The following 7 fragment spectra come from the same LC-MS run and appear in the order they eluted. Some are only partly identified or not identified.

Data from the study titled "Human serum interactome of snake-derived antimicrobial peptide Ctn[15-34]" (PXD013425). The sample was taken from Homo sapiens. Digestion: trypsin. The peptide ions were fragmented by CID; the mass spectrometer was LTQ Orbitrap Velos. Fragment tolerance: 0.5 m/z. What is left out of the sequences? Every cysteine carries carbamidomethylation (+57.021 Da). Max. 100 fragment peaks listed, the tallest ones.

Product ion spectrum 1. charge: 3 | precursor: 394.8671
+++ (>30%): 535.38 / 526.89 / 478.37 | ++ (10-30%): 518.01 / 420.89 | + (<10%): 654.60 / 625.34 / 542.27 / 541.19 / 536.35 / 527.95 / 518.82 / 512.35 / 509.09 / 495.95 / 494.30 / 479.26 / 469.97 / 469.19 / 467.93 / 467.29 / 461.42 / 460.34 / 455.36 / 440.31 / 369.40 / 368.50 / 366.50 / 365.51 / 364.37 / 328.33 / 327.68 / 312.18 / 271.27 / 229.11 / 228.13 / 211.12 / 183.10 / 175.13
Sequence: LNN(+0.98)GEITQHR (probable)
Annotation: 312.18 = y2 +HR; 440.31 = y3 +Q; 541.19 = y4 +T; 327.68 = y5^2 +I; 420.89 = y7^2 +GE; 478.37 = y8^2 +N(+0.98); 535.38 = y9^2 +N; 228.13 = b2 +LN; 211.12 = b2-NH3; 542.27 = y4+i

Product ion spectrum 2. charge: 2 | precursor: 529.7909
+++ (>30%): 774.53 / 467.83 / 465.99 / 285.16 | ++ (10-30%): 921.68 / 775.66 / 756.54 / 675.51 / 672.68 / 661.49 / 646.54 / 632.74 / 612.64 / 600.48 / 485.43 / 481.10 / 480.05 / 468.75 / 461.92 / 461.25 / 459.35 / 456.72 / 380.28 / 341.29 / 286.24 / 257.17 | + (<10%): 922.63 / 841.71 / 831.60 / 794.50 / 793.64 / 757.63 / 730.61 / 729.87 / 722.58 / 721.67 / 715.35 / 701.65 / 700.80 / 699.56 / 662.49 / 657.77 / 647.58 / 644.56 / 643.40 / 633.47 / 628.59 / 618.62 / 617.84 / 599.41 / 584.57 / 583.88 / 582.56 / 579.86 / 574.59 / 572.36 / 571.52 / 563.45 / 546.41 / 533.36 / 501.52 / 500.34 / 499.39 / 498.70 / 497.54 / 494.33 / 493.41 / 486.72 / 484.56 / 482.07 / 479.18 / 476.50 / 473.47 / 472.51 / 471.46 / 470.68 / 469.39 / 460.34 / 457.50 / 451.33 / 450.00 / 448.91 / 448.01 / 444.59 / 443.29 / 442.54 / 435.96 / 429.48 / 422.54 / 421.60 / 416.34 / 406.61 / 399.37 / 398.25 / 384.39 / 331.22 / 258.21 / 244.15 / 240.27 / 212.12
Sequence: HFISDGVRK (secure)
Annotation: 459.35 = y4; 661.49 = y6 +SD; 774.53 = y7 +I; 921.68 = y8 +F; 285.16 = b2 +HF; 398.25 = b3 +I; 485.43 = b4 +S; 600.48 = b5 +D; 756.54 = b7 +GV; 384.39 = y3-H2O; 380.28 = b3-H2O; 257.17 = a2; 460.34 = y4+i; 662.49 = y6+i; 775.66 = y7+i; 922.63 = y8+i

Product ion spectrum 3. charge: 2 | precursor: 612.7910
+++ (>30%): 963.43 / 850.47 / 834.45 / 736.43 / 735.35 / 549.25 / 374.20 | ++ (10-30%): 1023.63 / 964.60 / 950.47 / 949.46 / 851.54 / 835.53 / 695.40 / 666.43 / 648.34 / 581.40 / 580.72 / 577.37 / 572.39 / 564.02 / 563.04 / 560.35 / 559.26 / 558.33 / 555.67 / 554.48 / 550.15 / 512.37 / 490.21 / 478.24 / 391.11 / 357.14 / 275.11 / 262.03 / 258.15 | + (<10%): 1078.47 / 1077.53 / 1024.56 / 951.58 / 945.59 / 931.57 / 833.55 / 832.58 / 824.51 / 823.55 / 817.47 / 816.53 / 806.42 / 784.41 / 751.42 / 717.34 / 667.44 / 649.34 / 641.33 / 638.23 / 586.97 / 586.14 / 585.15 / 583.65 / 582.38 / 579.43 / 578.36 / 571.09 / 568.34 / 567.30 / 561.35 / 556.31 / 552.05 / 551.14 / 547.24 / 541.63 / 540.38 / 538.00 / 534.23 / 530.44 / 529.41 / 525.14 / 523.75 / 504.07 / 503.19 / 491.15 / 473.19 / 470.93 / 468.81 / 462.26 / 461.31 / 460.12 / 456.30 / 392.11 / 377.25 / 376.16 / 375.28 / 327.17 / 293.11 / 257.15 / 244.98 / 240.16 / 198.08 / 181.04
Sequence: NM(+15.99)EVSVATTT(+27.99)K (probable)
Annotation: 377.25 = y3 +TT(+27.99)K; 478.24 = y4 +T; 549.25 = y5 +A; 275.11 = y5^2; 648.34 = y6 +V; 735.35 = y7 +S; 834.45 = y8 +V; 963.43 = y9 +E; 555.67 = y10^2 +M(+15.99); 262.03 = b2 +NM(+15.99); 391.11 = b3 +E; 490.21 = b4 +V; 949.46 = b9; 1078.47 = b10 +T(+27.99); 258.15 = y2-H2O; 717.34 = y7-H2O; 816.53 = y8-H2O; 244.98 = b2-NH3; 473.19 = b4-NH3; 462.26 = a4; 392.11 = b3+i; 491.15 = b4+i; 550.15 = y5+i; 649.34 = y6+i; 736.43 = y7+i; 835.53 = y8+i; 950.47 = b9+i; 964.60 = y9+i

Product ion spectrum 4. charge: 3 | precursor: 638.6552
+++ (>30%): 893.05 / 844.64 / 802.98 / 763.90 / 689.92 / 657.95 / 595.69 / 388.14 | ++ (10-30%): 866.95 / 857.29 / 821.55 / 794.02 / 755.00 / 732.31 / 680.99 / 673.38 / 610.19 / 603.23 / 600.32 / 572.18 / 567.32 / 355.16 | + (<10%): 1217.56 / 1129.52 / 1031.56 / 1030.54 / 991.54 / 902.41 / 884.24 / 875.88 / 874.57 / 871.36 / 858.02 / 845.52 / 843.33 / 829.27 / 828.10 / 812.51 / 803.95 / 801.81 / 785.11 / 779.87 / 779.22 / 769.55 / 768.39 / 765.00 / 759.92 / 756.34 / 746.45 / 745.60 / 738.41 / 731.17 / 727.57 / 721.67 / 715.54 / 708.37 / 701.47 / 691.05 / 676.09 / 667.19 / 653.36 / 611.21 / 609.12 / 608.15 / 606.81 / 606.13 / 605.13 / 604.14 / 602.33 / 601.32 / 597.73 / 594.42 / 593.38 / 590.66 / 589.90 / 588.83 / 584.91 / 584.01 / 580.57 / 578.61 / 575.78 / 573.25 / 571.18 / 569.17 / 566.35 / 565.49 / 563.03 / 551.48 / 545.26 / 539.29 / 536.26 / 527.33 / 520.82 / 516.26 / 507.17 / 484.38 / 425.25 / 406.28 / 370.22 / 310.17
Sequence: SGKDPN(+0.98)HFRPAGLPEKY (probable)
Annotation: 310.17 = y2 +KY; 536.26 = y4 +PE; 874.57 = y8; 1030.54 = y9 +R; 516.26 = y9^2; 657.95 = y11^2 +HF; 763.90 = y13^2 +PN(+0.98); 821.55 = y14^2 +D; 388.14 = b4; 600.32 = b6 +PN(+0.98); 884.24 = b8 +HF; 569.17 = b10^2 +RP; 689.92 = b13^2 +AGL; 802.98 = b15^2 +PE; 866.95 = b16^2 +K; 755.00 = y13-H2O^2; 595.69 = b11-H2O^2; 680.99 = b13-H2O^2; 794.02 = b15-H2O^2; 572.18 = a6; 601.32 = b6+i; 1031.56 = y9+i

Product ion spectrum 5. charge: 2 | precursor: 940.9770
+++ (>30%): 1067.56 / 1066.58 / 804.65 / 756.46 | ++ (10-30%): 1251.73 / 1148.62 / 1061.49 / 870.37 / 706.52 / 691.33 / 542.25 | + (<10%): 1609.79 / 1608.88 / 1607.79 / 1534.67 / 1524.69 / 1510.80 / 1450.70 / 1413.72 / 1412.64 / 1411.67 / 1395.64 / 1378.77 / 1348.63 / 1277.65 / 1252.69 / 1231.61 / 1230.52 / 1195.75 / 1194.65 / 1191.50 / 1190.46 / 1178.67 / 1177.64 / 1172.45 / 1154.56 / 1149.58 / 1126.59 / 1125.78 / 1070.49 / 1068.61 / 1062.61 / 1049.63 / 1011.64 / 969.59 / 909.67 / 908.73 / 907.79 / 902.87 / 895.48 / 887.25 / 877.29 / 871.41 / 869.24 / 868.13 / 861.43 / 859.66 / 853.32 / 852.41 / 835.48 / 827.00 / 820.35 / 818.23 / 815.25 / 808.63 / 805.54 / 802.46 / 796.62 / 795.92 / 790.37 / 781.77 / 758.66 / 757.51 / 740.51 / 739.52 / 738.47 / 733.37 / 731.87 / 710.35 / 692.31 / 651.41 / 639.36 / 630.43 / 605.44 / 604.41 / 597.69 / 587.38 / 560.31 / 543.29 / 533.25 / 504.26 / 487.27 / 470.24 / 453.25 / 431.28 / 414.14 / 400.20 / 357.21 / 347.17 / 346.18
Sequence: CLPVCGKPVNPVEQRQ (secure)
Annotation: 431.28 = y3 +QRQ; 560.31 = y4 +E; 756.46 = y6 +PV; 870.37 = y7 +N; 969.59 = y8 +V; 1066.58 = y9 +P; 1251.73 = y11 +GK; 1411.67 = y12 +C; 706.52 = y12^2; 1510.80 = y13 +V; 1607.79 = y14 +P; 804.65 = y14^2; 470.24 = b4; 630.43 = b5 +C; 1011.64 = b9; 1450.70 = b13; 868.13 = b15^2 +QR; 542.25 = y4-H2O; 738.47 = y6-H2O; 1049.63 = y9-NH3; 1177.64 = y10-NH3; 895.48 = b8-NH3; 757.51 = y6+i; 871.41 = y7+i; 1067.56 = y9+i; 1178.67 = y10-NH3+i; 1252.69 = y11+i; 1412.64 = y12+i; 1608.88 = y14+i

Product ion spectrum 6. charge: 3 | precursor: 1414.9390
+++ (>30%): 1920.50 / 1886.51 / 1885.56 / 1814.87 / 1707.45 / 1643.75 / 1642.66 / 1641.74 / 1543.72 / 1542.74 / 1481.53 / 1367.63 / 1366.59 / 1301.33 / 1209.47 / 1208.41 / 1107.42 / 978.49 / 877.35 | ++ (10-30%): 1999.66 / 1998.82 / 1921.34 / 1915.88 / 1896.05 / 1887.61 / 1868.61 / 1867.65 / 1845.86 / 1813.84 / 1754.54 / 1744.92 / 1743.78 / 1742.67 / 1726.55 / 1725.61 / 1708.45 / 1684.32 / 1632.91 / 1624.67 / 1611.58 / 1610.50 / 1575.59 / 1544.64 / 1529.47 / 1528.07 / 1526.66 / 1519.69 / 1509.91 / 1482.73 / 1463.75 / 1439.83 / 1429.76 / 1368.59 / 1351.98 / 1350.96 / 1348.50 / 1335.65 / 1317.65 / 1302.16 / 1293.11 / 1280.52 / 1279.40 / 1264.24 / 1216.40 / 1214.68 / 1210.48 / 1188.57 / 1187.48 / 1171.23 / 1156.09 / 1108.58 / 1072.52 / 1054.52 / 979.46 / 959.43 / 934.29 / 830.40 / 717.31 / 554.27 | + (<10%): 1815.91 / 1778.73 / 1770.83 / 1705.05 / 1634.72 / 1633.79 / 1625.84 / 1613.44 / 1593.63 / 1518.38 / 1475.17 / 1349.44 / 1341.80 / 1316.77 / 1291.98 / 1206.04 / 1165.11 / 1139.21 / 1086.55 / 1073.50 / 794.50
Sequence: KCDPTEVELDN(+0.98)QIVTATQSNICDEDSATETCYTYDR (outside chance) / KCDPTEVELDNQIVTATQ(+0.98)SNICDEDSATETCYTYDR (outside chance) / KCDPTEVELDNQIVTATQSN(+0.98)ICDEDSATETCYTYDR (outside chance) / KCDPTEVELDNQIVTATQSNICDEDSATETCYTYDR via the M+1 peak (outside chance)
Annotation, taking the likeliest candidate: 554.27 = y4; 717.31 = y5 +Y; 877.35 = y6 +C; 978.49 = y7 +T; 1107.42 = y8 +E; 1208.41 = y9 +T; 1279.40 = y10 +A; 1366.59 = y11 +S; 1481.53 = y12 +D; 1610.50 = y13 +E; 1725.61 = y14 +D; 1885.56 = y15 +C; 1998.82 = y16 +I; 1301.33 = y22^2; 1707.45 = y29^2; 1920.50 = y33^2; 830.40 = b7; 959.43 = b8 +E; 1072.52 = b9 +L; 1187.48 = b10 +D; 1743.78 = b15; 1814.87 = b16 +A; 1915.88 = b17 +T; 1518.38 = b27^2; 1896.05 = b33^2; 1348.50 = y11-H2O; 1593.63 = y13-NH3; 1867.65 = y15-H2O; 1868.61 = y15-NH3; 1526.66 = b13-NH3; 979.46 = y7+i; 1073.50 = b9+i; 1108.58 = y8+i; 1209.47 = y9+i; 1280.52 = y10+i; 1349.44 = y11-H2O+i; 1367.63 = y11+i; 1611.58 = y13+i; 1726.55 = y14+i; 1744.92 = b15+i; 1815.91 = b16+i; 1886.51 = y15+i; 1999.66 = y16+i

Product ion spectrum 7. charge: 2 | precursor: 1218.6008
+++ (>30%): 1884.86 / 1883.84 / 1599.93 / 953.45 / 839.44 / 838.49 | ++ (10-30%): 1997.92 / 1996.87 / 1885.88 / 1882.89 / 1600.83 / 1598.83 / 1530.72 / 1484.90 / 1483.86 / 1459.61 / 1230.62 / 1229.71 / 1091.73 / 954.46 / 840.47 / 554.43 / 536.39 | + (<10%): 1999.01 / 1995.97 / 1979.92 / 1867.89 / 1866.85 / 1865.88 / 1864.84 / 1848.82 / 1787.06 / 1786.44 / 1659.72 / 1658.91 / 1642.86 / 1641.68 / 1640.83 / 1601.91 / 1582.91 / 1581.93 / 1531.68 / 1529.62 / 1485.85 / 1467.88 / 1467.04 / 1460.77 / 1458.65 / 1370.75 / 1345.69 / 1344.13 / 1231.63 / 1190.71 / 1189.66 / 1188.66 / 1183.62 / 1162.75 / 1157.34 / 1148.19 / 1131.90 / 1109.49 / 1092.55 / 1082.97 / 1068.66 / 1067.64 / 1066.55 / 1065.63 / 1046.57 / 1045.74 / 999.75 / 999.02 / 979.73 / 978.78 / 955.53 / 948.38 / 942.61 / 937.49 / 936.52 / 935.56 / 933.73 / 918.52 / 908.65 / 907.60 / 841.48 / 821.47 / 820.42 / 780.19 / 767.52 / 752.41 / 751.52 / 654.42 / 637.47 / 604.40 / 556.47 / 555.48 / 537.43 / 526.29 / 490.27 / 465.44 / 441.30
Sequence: AALGKLPQQANDYLN(+0.98)SFNWER (secure)
Annotation: 490.27 = y3 +WER; 604.40 = y4 +N; 838.49 = y6 +SF; 953.45 = y7 +N(+0.98); 1066.55 = y8 +L; 1229.71 = y9 +Y; 1458.65 = y11 +ND; 1882.89 = y15; 1995.97 = y16 +L; 441.30 = b5; 554.43 = b6 +L; 907.60 = b9 +PQQ; 1370.75 = b13; 1483.86 = b14 +L; 1598.83 = b15 +N(+0.98); 821.47 = y6-NH3; 936.52 = y7-NH3; 1640.83 = y13-NH3; 1864.84 = y15-H2O; 1865.88 = y15-NH3; 536.39 = b6-H2O; 1189.66 = b12-H2O; 1190.71 = b12-NH3; 1581.93 = b15-NH3; 555.48 = b6+i; 937.49 = y7-NH3+i; 954.46 = y7+i; 1067.64 = y8+i; 1484.90 = b14+i; 1866.85 = y15-NH3+i